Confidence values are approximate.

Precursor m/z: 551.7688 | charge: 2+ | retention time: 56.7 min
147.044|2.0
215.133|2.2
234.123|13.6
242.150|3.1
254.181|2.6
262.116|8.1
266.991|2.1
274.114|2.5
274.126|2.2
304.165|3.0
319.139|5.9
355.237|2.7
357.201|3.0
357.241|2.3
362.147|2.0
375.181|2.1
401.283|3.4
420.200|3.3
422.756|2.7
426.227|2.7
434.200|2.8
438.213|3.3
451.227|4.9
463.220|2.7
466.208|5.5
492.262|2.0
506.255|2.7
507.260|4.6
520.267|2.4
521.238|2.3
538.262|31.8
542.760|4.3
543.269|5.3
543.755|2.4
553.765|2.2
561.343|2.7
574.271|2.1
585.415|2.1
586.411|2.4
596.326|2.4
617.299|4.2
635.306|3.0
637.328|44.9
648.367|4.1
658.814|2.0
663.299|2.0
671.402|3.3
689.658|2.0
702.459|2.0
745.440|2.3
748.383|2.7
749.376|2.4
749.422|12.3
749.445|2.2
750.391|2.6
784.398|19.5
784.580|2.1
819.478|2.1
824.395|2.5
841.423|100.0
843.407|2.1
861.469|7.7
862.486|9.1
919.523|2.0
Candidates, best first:
- [Carbamidomethyl]-GFGFVSFER (medium)
Observed mass: 1101.523 Da
Labelled peaks: y7 at 841.423, y5 at 637.328, y4 at 538.262, y6 at 784.398, a2 at 234.123, b2 at 262.116, b3 at 319.139, b4 at 466.208, y3 at 451.227, prec-H2O++ at 542.760, a4 at 438.213, y2 at 304.165, y3-NH3 at 434.200, VSFE internal at 463.220, y7-NH3 at 824.395, y4-NH3 at 521.238

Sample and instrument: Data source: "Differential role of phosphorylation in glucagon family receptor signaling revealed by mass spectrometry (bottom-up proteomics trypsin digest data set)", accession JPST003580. Taxonomy: Homo sapiens. Sample details: strain: FreeStyle 293-F; material: cells; treatment: biotinylated GCGR agonist; dose: 1 µM; time: 10 min. Digestion enzyme: trypsin.